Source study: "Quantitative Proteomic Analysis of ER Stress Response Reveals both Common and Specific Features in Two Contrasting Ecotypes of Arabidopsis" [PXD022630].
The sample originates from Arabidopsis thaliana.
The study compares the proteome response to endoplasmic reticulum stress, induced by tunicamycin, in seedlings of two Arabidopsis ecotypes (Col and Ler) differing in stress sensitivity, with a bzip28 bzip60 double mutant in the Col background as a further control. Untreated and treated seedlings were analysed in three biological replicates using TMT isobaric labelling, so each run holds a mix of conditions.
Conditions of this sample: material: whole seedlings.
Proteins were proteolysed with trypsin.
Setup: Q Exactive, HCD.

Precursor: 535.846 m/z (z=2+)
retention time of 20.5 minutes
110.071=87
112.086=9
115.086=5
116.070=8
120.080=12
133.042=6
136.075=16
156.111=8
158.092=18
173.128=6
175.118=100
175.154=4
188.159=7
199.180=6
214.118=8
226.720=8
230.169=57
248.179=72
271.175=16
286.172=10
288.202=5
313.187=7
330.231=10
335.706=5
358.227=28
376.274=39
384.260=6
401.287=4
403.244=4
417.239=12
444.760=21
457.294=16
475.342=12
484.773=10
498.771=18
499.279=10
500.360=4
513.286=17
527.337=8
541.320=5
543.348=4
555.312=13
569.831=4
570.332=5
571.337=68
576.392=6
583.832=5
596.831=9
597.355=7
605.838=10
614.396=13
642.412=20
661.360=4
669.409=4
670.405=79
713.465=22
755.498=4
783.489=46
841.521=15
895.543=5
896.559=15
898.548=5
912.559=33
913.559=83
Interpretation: [TMT6plex]-QVNVLLR
Estimated probability: 99%
Modifications: a TMT 6/10/11-plex tag on the N-terminus; Bond coverage: 6 of 6; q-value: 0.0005; Order taken from the database: none
Fragment ions: 175.118 -> y1, 670.405 -> b4, 571.337 -> b3, 230.169 -> whole tag, 783.489 -> b5, 358.227 -> b1, 713.465 -> y6, 642.412 -> a4, 158.092 -> y1-NH3, 271.175 -> y2-NH3, 457.294 -> b2, 614.396 -> y5, 330.231 -> a1, 112.086 -> immonium R-NH3, 527.337 -> p-NH3²⁺, 313.187 -> VNV internal, 384.260 -> y3-NH3, 288.202 -> y2, 755.498 -> a5, 401.287 -> y3, 543.348 -> a3